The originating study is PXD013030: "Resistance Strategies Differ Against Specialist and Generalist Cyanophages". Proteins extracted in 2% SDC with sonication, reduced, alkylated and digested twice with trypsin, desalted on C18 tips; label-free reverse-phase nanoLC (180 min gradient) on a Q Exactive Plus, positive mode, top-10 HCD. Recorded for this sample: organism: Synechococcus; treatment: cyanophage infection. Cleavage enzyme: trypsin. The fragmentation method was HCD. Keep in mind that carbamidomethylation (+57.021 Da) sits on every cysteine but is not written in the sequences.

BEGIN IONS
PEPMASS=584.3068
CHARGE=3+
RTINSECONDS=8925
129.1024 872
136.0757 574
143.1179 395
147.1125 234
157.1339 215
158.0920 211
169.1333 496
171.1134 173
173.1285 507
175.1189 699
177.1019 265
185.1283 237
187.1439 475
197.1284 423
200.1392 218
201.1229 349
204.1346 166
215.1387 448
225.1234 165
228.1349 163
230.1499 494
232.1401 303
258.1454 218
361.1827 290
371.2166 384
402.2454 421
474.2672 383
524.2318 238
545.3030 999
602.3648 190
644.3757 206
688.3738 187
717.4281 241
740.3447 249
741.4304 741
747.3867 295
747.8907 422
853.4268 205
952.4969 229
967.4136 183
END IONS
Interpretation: no reliable match